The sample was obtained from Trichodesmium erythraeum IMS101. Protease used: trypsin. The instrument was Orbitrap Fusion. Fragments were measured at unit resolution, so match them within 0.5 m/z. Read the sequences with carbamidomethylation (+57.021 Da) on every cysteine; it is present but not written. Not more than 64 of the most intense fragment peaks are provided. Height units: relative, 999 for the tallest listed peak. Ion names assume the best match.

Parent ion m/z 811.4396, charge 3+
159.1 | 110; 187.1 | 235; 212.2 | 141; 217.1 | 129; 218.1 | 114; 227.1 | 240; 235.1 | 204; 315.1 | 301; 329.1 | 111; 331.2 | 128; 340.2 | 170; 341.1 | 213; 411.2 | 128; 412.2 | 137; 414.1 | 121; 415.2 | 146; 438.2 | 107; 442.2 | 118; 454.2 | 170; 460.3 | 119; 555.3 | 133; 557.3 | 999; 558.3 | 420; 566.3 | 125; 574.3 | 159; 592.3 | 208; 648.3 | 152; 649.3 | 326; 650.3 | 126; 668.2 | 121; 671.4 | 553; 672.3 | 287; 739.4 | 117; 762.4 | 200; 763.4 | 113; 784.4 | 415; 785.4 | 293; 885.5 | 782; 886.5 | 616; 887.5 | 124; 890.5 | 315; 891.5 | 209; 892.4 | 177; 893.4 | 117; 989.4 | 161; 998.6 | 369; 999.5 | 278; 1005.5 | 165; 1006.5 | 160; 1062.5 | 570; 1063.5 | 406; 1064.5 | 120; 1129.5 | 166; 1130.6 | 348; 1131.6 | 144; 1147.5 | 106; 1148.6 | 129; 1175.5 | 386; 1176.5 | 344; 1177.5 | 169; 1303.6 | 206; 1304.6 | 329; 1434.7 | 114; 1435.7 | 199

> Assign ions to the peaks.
{"159.1": "a2", "187.1": "b2", "218.1": "y2", "315.1": "b3", "331.2": "y3", "414.1": "b4", "442.2": "y4-18", "460.3": "y4", "557.3": "y5", "558.3": "y5 isotope", "648.3": "b6", "671.4": "y6", "672.3": "y6 isotope", "784.4": "y7", "885.5": "y8", "998.6": "y9", "999.5": "y9 isotope", "1005.5": "b9", "1062.5": "b10", "1063.5": "b10 isotope", "1129.5": "y10", "1175.5": "b11", "1176.5": "b11 isotope", "1303.6": "b12", "1434.7": "b13"}

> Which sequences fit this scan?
{"GEQVPHPFIGIQMITLNPEIAK": 0.99}